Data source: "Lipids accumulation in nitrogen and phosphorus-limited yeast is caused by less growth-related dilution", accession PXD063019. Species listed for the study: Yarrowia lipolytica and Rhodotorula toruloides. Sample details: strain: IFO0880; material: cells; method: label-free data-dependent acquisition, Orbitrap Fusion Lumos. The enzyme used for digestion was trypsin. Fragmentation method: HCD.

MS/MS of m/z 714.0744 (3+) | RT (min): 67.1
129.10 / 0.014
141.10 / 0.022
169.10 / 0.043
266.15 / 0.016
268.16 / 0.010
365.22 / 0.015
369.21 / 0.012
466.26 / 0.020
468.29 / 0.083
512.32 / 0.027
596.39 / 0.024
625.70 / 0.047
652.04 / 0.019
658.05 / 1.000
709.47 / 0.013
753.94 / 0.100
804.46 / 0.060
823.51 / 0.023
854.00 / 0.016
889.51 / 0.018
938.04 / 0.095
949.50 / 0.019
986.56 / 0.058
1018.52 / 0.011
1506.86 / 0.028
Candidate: PAPPAVTPGTLDSLNLKPVPR
How sure: near certain
PTMs: none; Cleavages seen: 11 of 20; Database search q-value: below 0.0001
Fragment matches:
129.10 / 0.014 unassigned
141.10 / 0.022 a2
169.10 / 0.043 b2
266.15 / 0.016 b3
268.16 / 0.010 int PAV
365.22 / 0.015 int PPAV
369.21 / 0.012 int PAVT
466.26 / 0.020 int PPAVT
468.29 / 0.083 y4
512.32 / 0.027 y9^2+
596.39 / 0.024 y5
625.70 / 0.047 y18^3+
652.04 / 0.019 unassigned
658.05 / 1.000 y19^3+
709.47 / 0.013 y6
753.94 / 0.100 y14^2+
804.46 / 0.060 y15^2+
823.51 / 0.023 y7
854.00 / 0.016 y16^2+
889.51 / 0.018 y17^2+
938.04 / 0.095 y18^2+
949.50 / 0.019 unassigned
986.56 / 0.058 y19^2+
1018.52 / 0.011 unassigned
1506.86 / 0.028 y14